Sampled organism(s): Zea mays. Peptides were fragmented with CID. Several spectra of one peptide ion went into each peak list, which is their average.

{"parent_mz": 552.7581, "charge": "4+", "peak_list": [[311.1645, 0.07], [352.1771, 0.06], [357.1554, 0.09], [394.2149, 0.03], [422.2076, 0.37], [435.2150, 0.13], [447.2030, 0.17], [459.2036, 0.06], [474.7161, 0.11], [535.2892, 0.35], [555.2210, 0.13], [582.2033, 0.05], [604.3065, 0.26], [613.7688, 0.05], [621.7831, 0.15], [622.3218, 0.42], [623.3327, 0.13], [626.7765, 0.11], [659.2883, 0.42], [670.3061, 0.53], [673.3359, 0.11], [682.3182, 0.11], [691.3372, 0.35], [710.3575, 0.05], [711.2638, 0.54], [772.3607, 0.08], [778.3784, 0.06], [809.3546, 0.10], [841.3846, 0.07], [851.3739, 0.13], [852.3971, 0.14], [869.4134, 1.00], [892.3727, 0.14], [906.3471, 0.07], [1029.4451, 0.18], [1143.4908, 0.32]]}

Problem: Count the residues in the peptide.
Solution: Residues: 20.

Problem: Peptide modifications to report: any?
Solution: Yes. Modification(s): carbamidomethylation on C9 and carbamidomethylation on C13.

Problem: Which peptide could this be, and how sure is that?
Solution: AAHAALSSC[Carbamidomethyl]PVNC[Carbamidomethyl]PLSHMER (0.99)

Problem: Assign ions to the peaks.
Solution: internal PVN = 311.1645 | internal C[Carbamidomethyl]PV = 357.1554 | a5 = 394.2149 | b5 = 422.2076 | y7(2+) = 435.2150 | y11(3+) = 447.2030 | b10-H2O(2+) = 474.7161 | b6 = 535.2892 | y4-NH3 = 555.2210 | b7-H2O = 604.3065 | y10(2+) = 621.7831 | b7 = 622.3218 | b7 M+1 = 623.3327 | y5 = 659.2883 | b13(2+) = 670.3061 | b8-H2O = 691.3372 | y6 = 772.3607 | b9-H2O = 851.3739 | y7-NH3 = 852.3971 | y8 = 1029.4451 | y9 = 1143.4908

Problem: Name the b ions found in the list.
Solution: b5, b6, b7 and b13.